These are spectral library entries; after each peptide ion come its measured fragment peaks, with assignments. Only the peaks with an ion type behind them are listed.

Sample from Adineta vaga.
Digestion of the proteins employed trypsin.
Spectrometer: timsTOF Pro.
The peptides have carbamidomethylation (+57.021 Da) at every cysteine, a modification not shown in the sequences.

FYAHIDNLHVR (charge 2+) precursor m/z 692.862
311.1390 3 b2
411.2490 3 y3
491.2422 10 a4
519.2381 13 b4
524.3331 8 y4
619.3311 12 y10^2
638.3777 6 y5
736.3765 3 y6-17
747.3575 4 b6
753.3994 37 y6
866.4858 29 y7
1003.5433 25 y8
1074.5825 29 y9
1384.7167 100 precursor
Confidence in the match: 0.99

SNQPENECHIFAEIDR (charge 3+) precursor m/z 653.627
313.1085 2 b3-17
330.1391 4 b3
403.2324 2 y3
500.7625 2 y8^2
532.2747 2 y4
580.7819 3 y9^2
603.3083 6 y5
636.2882 2 y10-18^2
645.2992 3 y10^2
750.3781 10 y6
757.8346 2 y12-18^2
863.4625 5 y7
879.4033 4 y14^2
1000.5169 2 y8
1160.5579 2 y9
1403.6345 8 y11
1532.6819 7 y12
1612.7214 4 y13-17
1629.7339 100 y13
1739.7721 24 y14-18
1757.7910 4 y14
1958.8557 6 precursor
Confidence in the match: 0.99

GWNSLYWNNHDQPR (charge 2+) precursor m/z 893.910
244.1096 2 b2
272.1733 2 y2
358.1563 1 b3
400.2313 5 y3
427.1729 3 b4-18
445.1843 4 b4
515.2584 4 y4
530.2735 3 a5
540.2562 4 b5-18
558.2682 3 b5
652.3181 4 y5
693.3380 2 a6
703.3137 3 b6-18
721.3303 3 b6
766.3593 5 y6
880.4036 11 y7
1049.4578 1 y8-17
1066.4812 16 y8
1229.5454 15 y9
1342.6260 5 y10
1387.5712 1 b11
1429.6624 5 y11
1525.6846 2 y12-18
1543.7015 7 y12
1729.7797 1 y13
1786.8049 100 precursor
Confidence in the match: 0.99

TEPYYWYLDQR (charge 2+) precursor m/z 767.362
233.1297 6 internal-PY-28
261.1236 7 internal-PY
303.1779 10 y2
418.2073 5 y3
424.1877 10 internal-PYY
531.2893 12 y4
610.2695 7 internal-PYYW
694.3542 30 y5
773.3275 5 internal-PYYWY
880.4332 47 y6
1043.4973 43 y7
1206.5614 15 y8
1303.6154 100 y9
Confidence in the match: 0.99

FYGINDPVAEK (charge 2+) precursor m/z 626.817
283.1446 35 a2
285.1542 6 internal-GIN
347.1956 9 y3
368.1598 16 b3
400.1831 5 internal-GIND
453.2513 6 a4
481.2448 4 b4
543.3154 41 y5
544.7744 3 y10-17^2
658.3400 7 y6
710.3175 5 b6
755.3533 4 y7-17
772.3835 43 y7
885.4708 20 y8
942.4890 100 y9
1105.5505 16 y10
Confidence in the match: 0.99